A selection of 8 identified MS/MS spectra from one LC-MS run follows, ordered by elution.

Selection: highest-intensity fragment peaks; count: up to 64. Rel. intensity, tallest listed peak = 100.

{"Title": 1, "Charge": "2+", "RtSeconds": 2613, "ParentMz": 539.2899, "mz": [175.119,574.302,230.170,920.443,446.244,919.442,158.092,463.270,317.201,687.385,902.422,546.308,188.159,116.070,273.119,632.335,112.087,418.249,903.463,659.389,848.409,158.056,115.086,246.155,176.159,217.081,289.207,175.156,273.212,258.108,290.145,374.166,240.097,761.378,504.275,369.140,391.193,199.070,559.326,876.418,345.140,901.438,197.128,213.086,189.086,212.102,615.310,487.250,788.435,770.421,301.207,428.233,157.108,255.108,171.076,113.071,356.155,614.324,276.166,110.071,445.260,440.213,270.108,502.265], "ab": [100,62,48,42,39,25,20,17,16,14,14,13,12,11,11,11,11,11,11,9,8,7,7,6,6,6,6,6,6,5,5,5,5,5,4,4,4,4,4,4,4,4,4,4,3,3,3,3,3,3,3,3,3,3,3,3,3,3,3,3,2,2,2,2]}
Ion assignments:
175.119,y1
290.145,y2
391.193,y3
504.275,y4
632.335,y5
761.378,y6
317.201,b1
446.244,b2
574.302,b3
687.385,b4
788.435,b5
903.463,b6
157.108,y1-H2O
158.092,y1-NH3
273.119,y2-NH3
374.166,y3-NH3
487.250,y4-NH3
614.324,y5-H2O
615.310,y5-NH3
428.233,b2-H2O
770.421,b5-H2O
289.207,a1
418.249,a2
546.308,a3
659.389,a4
189.086,TD-CO internal
199.070,TD-H2O internal
217.081,TD internal
240.097,EQ-H2O internal
258.108,EQ internal
112.087,immonium R-NH3
230.170,intact tag
ID: (tmt)-SEQLTDR
Posterior probability: 0.99
Other candidates: -
Mods: a TMT 6/10/11-plex tag on the N-terminus
Formula: C41[13C]4H77N12[15N]O17
Mass error: -1.2 ppm
Matched intensity: 67%
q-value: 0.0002
Source protein: Glycerol-3-phosphate dehydrogenase, mitochondrial (GPD2, P43304)
Order not shown by the fragments: none

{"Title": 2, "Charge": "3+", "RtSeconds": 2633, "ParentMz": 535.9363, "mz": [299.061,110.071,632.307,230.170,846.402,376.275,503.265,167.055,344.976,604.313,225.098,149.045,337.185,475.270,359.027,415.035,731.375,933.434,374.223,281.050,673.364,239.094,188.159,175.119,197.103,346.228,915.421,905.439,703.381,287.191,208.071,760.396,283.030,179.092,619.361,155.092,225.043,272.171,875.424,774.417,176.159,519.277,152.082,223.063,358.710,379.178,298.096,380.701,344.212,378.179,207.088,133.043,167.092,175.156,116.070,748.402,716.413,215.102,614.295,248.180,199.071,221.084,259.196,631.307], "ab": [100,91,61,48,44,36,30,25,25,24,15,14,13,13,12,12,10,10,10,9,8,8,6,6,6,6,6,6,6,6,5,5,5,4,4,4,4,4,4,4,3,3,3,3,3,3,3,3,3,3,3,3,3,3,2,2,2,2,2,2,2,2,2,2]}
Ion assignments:
376.275,y1
673.364,y3
337.185,y3++
760.396,y4
380.701,y4++
875.424,y5
287.191,b1
374.223,b2
503.265,b3
632.307,b4
731.375,b5
846.402,b6
933.434,b7
519.277,y2-NH3
614.295,b4-H2O
915.421,b7-H2O
259.196,a1
346.228,a2
475.270,a3
604.313,a4
703.381,a5
905.439,a7
197.103,SH-CO internal
207.088,SH-H2O internal
215.102,VD internal
225.098,SH internal
298.096,HC(cam) internal
110.071,immonium H
133.043,immonium C(cam)
230.170,intact tag
ID: (tmt)-GSEEVDSHC(cam)K(tmt)
Posterior probability: 0.99
Other candidates: -
Mods: a TMT 6/10/11-plex tag on the N-terminus, carbamidomethylation on C9 and a TMT 6/10/11-plex tag on K10
Formula: C60[13C]8H110N16[15N]2O24S
Mass error: +0.0 ppm
Matched intensity: 62%
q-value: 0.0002
Source protein: Ribosomal biogenesis protein LAS1L (LAS1L, Q9Y4W2)
Order not shown by the fragments: H8-C9

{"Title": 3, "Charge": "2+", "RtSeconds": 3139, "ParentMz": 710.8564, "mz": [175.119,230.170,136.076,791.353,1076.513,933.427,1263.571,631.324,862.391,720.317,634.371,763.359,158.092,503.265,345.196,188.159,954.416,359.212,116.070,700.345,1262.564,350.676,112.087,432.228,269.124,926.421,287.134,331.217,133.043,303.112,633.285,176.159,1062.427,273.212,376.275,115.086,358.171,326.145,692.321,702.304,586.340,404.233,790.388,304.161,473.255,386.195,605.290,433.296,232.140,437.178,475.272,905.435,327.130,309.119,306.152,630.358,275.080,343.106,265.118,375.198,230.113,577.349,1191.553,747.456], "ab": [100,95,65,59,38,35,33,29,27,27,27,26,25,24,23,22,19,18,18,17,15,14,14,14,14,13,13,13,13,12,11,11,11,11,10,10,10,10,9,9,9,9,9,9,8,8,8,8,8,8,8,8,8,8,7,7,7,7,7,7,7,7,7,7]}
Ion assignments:
175.119,y1
304.161,y2
375.198,y3
630.358,y6
790.388,y7
1076.513,y10
345.196,b1
432.228,b2
503.265,b3
631.324,b4
791.353,b5
862.391,b6
933.427,b7
158.092,y1-NH3
287.134,y2-NH3
358.171,y3-NH3
404.233,a2
475.272,a3
763.359,a5
905.435,a7
303.112,C(cam)AA internal
112.087,immonium R-NH3
133.043,immonium C(cam)
230.170,intact tag
ID: (tmt)-DSAQC(cam)AAIAER
Posterior probability: 0.99
Other candidates: -
Mods: a TMT 6/10/11-plex tag on the N-terminus and carbamidomethylation on C5
Formula: C54[13C]4H98N17[15N]O21S
Mass error: +0.2 ppm
Matched intensity: 53%
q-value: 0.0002
Source protein: NudC domain-containing protein 1 (NUDCD1, Q96RS6)
Order not shown by the fragments: none
Further peaks fit a co-eluting peptide: (tmt)-ENC(cam)SAYYER/2 at m/z 710.82, with b2 473.255, b3 633.285, b4 720.317, b6 954.416, y8 1062.427

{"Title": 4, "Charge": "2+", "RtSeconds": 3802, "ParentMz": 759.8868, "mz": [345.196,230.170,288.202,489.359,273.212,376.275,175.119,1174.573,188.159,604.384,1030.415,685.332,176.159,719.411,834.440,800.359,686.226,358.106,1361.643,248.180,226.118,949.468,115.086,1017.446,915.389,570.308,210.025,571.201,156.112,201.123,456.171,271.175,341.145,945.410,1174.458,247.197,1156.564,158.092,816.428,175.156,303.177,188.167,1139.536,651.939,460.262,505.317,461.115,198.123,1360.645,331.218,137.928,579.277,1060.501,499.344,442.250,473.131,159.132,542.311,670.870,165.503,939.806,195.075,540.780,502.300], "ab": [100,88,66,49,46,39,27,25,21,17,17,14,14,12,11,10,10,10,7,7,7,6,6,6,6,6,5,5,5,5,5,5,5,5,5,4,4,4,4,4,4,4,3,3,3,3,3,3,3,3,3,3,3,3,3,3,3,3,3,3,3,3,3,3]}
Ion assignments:
376.275,y1
489.359,y2
604.384,y3
719.411,y4
834.440,y5
949.468,y6
1174.573,y8
345.196,b1
442.250,b2
570.308,b3
685.332,b4
800.359,b5
915.389,b6
1030.415,b7
816.428,y5-H2O
1060.501,y7-NH3
1156.564,y8-H2O
579.277,y8-NH3++
542.311,a3
198.123,PQ-CO internal
226.118,PQ internal
341.145,PQD internal
456.171,PQDD internal
461.115,DDDD internal
571.201,PQDDD internal
686.226,PQDDDD internal
230.170,intact tag
ID: (tmt)-DPQDDDDLK(tmt)
Posterior probability: 0.99
Other candidates: -
Mods: a TMT 6/10/11-plex tag on the N-terminus and a TMT 6/10/11-plex tag on K9
Formula: C58[13C]8H105N13[15N]2O25
Mass error: -1.6 ppm
Matched intensity: 60%
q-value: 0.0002
Source protein: Transcriptional adapter 1 (TADA1, Q96BN2)
Order not shown by the fragments: none

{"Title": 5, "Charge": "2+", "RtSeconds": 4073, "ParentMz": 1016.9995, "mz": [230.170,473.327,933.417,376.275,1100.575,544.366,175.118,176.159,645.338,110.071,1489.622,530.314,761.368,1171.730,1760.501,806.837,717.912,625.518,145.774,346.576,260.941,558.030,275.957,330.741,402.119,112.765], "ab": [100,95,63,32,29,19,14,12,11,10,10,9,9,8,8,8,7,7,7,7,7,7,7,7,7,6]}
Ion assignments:
376.275,y1
473.327,y2
544.366,y3
1100.575,y8
761.368,b4
933.417,b6
1489.622,b11
530.314,DK(tmt)G internal
645.338,DDK(tmt)G internal
230.170,intact tag
ID: (ac)-MDDK(tmt)GDPSNEEAPK(tmt)
Posterior probability: 0.90
Other candidates: -
Mods: acetylation on the N-terminus, a TMT 6/10/11-plex tag on K4 and a TMT 6/10/11-plex tag on K14
Formula: C79[13C]8H139N19[15N]2O32S
Mass error: +1.0 ppm
Matched intensity: 75%
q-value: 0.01
Source protein: Death-inducer obliterator 1 (DIDO1, Q9BTC0)
Order not shown by the fragments: M1-K4, G5-D6, P7-E11

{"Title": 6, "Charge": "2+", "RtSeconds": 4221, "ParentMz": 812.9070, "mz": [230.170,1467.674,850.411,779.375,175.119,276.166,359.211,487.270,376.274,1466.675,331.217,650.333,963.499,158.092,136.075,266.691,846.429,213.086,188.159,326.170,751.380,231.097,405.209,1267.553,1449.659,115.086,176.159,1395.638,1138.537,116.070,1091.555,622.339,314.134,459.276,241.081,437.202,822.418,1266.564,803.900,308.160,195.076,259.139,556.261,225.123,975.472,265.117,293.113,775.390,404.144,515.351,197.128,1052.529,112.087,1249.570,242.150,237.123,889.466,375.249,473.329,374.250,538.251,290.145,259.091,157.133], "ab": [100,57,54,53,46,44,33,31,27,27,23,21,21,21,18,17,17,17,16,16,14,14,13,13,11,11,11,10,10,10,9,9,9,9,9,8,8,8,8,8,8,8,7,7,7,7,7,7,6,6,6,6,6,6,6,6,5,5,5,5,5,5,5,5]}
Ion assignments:
175.119,y1
276.166,y2
405.209,y3
775.390,y6
846.429,y7
975.472,y8
1138.537,y9
359.211,b1
487.270,b2
650.333,b3
779.375,b4
850.411,b5
963.499,b6
1091.555,b7
158.092,y1-NH3
259.139,y2-NH3
1249.570,y10-NH3
331.217,a1
459.276,a2
622.339,a3
751.380,a4
822.418,a5
803.900,p-H2O++
213.086,ET-H2O internal
231.097,ET internal
241.081,EE-H2O internal
242.150,LQ internal
259.091,EE internal
265.117,YE-CO internal
293.113,YE internal
112.087,immonium R-NH3
136.075,immonium Y
230.170,intact tag
ID: (tmt)-EQYEALQEETR
Posterior probability: 0.99
Other candidates: -
Mods: a TMT 6/10/11-plex tag on the N-terminus
Formula: C66[13C]4H110N17[15N]O26
Mass error: +3.2 ppm
Matched intensity: 65%
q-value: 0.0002
Source protein: Microtubule-actin cross-linking factor 1, isoforms 1/2/3/4/5 (MACF1, Q9UPN3)
Order not shown by the fragments: none

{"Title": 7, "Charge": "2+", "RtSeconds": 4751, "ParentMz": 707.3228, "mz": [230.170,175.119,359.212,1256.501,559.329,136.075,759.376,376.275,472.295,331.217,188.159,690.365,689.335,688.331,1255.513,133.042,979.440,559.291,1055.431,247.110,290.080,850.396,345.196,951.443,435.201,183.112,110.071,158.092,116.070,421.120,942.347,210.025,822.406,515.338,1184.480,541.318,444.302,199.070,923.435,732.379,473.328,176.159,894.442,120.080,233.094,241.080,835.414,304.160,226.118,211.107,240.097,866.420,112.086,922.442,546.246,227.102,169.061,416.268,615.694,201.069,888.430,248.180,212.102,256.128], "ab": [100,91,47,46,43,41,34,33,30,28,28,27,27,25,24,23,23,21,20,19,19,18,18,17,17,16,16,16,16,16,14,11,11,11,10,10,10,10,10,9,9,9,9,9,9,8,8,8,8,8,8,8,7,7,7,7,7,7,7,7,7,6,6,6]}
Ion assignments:
175.119,y1
304.160,y2
435.201,y3
942.347,y7
1055.431,y8
359.212,b1
472.295,b2
559.329,b3
690.365,b4
850.396,b5
979.440,b6
158.092,y1-NH3
541.318,b3-H2O
331.217,a1
444.302,a2
822.406,a5
951.443,a6
421.120,MC(cam)E internal
112.086,immonium R-NH3
133.042,immonium C(cam)
230.170,intact tag
ID: (tmt)-ELSMC(cam)EMER
Posterior probability: 0.99
Other candidates: -
Mods: a TMT 6/10/11-plex tag on the N-terminus and carbamidomethylation on C5
Formula: C53[13C]4H97N14[15N]O20S3
Mass error: +0.7 ppm
Matched intensity: 49%
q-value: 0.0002
Source protein: Uveal autoantigen with coiled-coil domains and ankyrin repeats (UACA, Q9BZF9)
Order not shown by the fragments: none

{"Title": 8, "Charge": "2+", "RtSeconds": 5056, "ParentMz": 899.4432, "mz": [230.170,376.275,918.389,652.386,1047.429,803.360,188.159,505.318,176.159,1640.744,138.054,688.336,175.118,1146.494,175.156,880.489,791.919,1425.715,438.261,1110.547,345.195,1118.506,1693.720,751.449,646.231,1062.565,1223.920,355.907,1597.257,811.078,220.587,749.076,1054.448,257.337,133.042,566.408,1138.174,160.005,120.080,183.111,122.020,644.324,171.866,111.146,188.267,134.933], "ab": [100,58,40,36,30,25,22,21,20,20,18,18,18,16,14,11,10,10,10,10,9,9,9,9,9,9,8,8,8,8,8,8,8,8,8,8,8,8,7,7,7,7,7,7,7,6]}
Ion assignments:
376.275,y1
505.318,y2
652.386,y3
880.489,y5
803.360,b4
918.389,b5
1146.494,b7
688.336,a3
1118.506,a7
120.080,immonium F
230.170,intact tag
ID: (tmt)-SRY(ph)SDLDFEK(tmt)
Posterior probability: 0.90
Other candidates: -
Mods: a TMT 6/10/11-plex tag on the N-terminus, phosphorylation on Y3 and a TMT 6/10/11-plex tag on K10
Formula: C71[13C]8H123N16[15N]2O27P
Mass error: -1.9 ppm
Matched intensity: 48%
Source protein: Adhesion G protein-coupled receptor B3 (ADGRB3, O60242)
Order not shown by the fragments: S1-S4, L6-D7

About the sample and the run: Sample source (organism): Homo sapiens. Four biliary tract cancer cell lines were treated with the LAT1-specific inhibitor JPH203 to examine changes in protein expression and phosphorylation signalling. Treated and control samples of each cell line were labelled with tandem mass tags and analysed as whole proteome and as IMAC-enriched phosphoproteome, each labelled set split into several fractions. Sample conditions: strain: KKU-213; material: biliary tract cancer cells; extract: whole proteome. Enzymatic digestion was performed using trypsin. Acquired on Q Exactive.